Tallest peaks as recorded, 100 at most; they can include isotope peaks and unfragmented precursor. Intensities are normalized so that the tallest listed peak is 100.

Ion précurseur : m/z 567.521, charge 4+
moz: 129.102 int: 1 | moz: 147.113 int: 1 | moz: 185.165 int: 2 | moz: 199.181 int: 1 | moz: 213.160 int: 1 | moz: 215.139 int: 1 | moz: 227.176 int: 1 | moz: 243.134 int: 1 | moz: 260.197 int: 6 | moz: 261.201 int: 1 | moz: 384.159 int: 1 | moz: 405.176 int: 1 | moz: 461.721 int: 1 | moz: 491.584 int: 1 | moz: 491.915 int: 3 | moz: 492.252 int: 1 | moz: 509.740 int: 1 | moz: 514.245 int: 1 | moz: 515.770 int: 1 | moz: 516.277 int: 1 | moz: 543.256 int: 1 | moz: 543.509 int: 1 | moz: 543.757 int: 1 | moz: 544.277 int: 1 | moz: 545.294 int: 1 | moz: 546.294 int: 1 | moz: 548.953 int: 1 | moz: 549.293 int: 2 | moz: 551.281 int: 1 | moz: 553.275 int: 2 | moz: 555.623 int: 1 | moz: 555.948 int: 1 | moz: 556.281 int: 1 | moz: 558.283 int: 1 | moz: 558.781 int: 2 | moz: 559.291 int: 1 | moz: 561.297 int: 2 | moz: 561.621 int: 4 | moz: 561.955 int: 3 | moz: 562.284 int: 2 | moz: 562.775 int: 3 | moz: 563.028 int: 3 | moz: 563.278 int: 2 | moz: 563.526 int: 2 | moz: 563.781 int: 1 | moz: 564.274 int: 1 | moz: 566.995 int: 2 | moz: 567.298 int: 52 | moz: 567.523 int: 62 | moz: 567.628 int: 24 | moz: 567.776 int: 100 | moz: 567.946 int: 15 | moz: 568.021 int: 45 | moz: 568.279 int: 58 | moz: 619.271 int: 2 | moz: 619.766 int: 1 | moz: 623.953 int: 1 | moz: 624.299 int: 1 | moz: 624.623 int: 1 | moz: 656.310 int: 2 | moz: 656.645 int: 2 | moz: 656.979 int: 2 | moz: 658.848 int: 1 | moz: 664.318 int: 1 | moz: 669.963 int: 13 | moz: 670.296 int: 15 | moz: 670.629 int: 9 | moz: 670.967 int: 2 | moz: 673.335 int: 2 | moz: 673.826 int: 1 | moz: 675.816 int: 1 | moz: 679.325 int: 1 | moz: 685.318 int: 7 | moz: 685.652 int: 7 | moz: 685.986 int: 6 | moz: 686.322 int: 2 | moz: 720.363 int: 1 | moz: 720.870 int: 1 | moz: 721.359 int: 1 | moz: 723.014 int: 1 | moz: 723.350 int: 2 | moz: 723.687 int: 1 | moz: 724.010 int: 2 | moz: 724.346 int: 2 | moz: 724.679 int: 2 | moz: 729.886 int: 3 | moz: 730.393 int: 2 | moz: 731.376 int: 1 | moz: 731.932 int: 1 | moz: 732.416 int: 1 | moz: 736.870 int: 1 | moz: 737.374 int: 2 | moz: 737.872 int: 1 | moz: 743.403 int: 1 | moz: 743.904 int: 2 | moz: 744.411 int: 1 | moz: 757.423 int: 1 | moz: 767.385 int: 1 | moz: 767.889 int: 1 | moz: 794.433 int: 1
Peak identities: y1 +K at 147.113, y2 +I at 260.197, y6 at 757.423, y8^2 +LC[Carbamidomethyl] at 515.770, y11^2 +AED at 673.335, y14^3 +SHI at 561.621, y18^3 at 724.010, y18^4 at 543.256, b7^2 at 405.176, b8^2 +I at 461.721, b11^2 +AED at 619.271, b12^2 +L at 675.816, b17^3 at 669.963, y1-18 at 129.102, y9-18^2 at 564.274, y11-18^2 at 664.318, y12-17^2 at 721.359, precursor-18^4 at 563.028, precursor^4 at 567.523, y2 iso1 at 261.201, y8^2 iso1 at 516.277, y18^4 iso1 at 543.509, y18^4 iso2 at 543.757, y14^3 iso1 at 561.955, y14^3 iso2 at 562.284, precursor-18^4 iso1 at 563.278, precursor-18^4 iso2 at 563.526, precursor-18^4 iso3 at 563.781, precursor^4 iso1 at 567.776, b17^3 iso1 at 670.296, b17^3 iso2 at 670.629, b17^3 iso3 at 670.967, y18^3 iso1 at 724.346, y18^3 iso2 at 724.679
Rank 1: PPVMC[Carbamidomethyl]SHIAEDLC[Carbamidomethyl]PERDIK (prob. 95%)
Chemical formula: C95H155N27O31S3
Monoisotopic mass: 2266.0544 Da
Cleavages seen: 9 of 18
Order not fixed by the main ion series: P2-C5, S6-H7, A9-D11, P14-D17

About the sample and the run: Recorded for this sample: run type: standard. Fragmentation = HCD. No biological sample was used; the peptides were synthesised.